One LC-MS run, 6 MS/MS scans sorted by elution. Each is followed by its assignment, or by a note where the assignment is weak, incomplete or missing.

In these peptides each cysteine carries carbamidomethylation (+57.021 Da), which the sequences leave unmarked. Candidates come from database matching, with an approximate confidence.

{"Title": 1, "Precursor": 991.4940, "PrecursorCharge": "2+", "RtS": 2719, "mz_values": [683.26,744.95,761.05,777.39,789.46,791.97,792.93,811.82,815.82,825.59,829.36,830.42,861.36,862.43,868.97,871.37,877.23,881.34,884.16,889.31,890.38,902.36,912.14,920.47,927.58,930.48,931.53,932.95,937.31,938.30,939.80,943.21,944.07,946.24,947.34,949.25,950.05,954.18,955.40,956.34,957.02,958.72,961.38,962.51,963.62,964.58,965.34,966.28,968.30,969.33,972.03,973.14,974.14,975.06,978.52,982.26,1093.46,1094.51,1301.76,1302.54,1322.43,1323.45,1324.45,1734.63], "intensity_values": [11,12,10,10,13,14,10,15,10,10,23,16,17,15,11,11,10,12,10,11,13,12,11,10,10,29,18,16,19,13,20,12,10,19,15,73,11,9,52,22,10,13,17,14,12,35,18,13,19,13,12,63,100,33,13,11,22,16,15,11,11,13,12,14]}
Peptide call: MEVATDEIYTPIKQDTK (confidence 0.60) or MEVATDELYTPIKQDTK (confidence 0.30)
The I/L forms fit the peaks equally well.
Ions assigned, taking the likeliest candidate: {"y7": 829.36, "y8": 930.48, "y9": 1093.46, "y14²⁺": 811.82, "b8": 889.31, "b15": 1734.63, "b8-H2O": 871.37, "y15²⁺ or a8": 861.36, "precursor-H2O²⁺": 982.26, "y8 M+1": 931.53, "y9 M+1": 1094.51}

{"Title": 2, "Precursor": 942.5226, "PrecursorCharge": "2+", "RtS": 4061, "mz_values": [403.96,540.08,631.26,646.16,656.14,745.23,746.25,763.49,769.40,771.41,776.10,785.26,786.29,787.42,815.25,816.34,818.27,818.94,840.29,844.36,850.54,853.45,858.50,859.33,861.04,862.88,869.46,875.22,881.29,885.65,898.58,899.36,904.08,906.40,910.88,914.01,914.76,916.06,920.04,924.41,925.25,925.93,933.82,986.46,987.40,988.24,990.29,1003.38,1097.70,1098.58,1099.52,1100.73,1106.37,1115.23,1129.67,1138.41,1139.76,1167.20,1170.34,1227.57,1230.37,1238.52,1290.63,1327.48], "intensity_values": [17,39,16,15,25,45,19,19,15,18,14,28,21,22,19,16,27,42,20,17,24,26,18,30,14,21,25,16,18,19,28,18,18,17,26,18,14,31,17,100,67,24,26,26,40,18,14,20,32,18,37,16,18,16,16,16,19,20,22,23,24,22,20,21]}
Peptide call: ALMNLNQIQLNNLSVAK (confidence 0.99)
Chemical formula: C81H142N24O25S
Ions assigned: {"y6": 631.26, "y7": 745.23, "y8": 858.50, "y9": 986.46, "y10": 1099.52, "y11": 1227.57, "y15²⁺": 850.54, "b7": 785.26, "y7 M+1": 746.25}

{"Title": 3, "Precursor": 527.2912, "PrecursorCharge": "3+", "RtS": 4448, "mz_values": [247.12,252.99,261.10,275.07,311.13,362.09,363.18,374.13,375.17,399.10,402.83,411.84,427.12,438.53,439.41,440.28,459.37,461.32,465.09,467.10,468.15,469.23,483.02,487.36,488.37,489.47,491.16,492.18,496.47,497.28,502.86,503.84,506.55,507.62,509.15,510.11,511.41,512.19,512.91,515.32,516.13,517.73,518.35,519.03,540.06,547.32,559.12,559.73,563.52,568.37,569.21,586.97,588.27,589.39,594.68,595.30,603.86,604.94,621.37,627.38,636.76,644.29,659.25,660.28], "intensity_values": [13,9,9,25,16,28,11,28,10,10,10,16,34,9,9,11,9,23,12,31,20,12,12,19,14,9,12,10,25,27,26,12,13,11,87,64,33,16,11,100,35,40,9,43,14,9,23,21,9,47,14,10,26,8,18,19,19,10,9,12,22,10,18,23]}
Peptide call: ESEVLSLYATIINK (confidence 0.99)
Chemical formula: C71H118N16O24
Ions assigned: {"y2": 261.10, "y3": 374.13, "y4": 487.36, "y5": 588.27, "y6": 659.25, "y7²⁺": 411.84, "y10²⁺": 568.37, "b8²⁺": 461.32, "b10²⁺": 547.32, "b11²⁺": 603.86, "b4-H2O": 427.12, "y5 M+1": 589.39}

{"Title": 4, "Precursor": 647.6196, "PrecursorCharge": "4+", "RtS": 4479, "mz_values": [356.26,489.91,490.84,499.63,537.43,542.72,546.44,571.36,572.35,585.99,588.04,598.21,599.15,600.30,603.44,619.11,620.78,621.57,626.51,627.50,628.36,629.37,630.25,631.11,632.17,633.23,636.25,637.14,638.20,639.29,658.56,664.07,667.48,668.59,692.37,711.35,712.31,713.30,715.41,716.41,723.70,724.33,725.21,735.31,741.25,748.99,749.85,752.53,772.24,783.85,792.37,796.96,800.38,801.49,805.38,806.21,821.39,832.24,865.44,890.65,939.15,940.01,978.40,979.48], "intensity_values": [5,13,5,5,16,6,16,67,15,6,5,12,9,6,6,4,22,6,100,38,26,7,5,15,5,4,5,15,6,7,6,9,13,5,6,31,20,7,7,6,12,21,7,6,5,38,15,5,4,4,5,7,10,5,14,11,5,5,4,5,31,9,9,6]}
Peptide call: KLQDILPGIINQLGPDNLDNLRK (confidence 0.90)
Chemical formula: C114H195N33O35
Ions assigned: {"y10²⁺": 571.36, "y13²⁺": 748.99, "y14²⁺": 805.38, "y16²⁺": 890.65, "y17²⁺": 939.15, "y17³⁺": 626.51, "y18³⁺": 664.07, "b5": 598.21, "b6": 711.35, "b8": 865.44, "b9²⁺": 489.91, "b10²⁺": 546.44, "b11²⁺": 603.44, "b12²⁺": 667.48, "b13²⁺": 724.33, "b14²⁺": 752.53, "y14³⁺ or b10-H2O²⁺": 537.43}

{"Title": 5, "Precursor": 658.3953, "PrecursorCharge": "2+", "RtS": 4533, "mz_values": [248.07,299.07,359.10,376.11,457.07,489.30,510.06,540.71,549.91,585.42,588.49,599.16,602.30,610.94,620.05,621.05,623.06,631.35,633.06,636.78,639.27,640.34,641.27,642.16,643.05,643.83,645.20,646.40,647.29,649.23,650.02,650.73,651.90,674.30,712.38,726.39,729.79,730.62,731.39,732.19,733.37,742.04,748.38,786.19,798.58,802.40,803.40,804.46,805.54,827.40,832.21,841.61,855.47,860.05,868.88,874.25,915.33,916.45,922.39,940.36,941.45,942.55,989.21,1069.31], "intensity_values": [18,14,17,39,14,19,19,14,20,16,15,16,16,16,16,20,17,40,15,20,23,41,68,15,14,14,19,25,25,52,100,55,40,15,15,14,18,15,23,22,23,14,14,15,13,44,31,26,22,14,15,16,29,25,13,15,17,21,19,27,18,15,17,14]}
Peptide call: LSSIIAEILQTK (confidence 0.99)
Chemical formula: C59H106N14O19
Ions assigned: {"y2": 248.07, "y3": 376.11, "y4": 489.30, "y5": 602.30, "y6": 731.39, "y7": 802.40, "y8": 915.33, "b8": 827.40, "b9": 940.36, "y3-NH3": 359.10, "b9-H2O": 922.39, "precursor-H2O²⁺": 649.23, "b9 M+1": 941.45}

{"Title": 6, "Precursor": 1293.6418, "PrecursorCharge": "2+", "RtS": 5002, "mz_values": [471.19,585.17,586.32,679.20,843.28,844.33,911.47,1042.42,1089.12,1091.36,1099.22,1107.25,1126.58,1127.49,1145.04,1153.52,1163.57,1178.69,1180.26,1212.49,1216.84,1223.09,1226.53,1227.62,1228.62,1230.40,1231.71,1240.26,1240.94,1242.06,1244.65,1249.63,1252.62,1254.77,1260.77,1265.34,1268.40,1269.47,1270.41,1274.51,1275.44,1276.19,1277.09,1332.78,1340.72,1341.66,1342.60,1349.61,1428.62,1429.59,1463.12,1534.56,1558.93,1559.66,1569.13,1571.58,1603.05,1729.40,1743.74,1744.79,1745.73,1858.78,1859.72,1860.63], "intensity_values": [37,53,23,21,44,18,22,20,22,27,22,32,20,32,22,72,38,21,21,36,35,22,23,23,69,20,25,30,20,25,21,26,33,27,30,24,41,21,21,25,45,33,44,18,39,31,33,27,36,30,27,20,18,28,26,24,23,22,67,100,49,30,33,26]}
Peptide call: LGNALMQDPSMSGMLENLVNPVQK (confidence 0.90)
Chemical formula: C109H184N30O36S3
Ions assigned: {"y4": 471.19, "y5": 585.17, "y8": 911.47, "y10": 1153.52, "y13": 1428.62, "y14": 1559.66, "y16": 1743.74, "y17": 1858.78, "b8": 843.28, "a13": 1274.51, "y5 M+1": 586.32, "b8 M+1": 844.33, "y13 M+1": 1429.59, "y17 M+1": 1859.72}

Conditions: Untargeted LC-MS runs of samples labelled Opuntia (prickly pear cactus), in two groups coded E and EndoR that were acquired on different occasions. The sample was digested using trypsin. Spectra were acquired by CID fragmentation. Fragment tolerance: 0.5 m/z.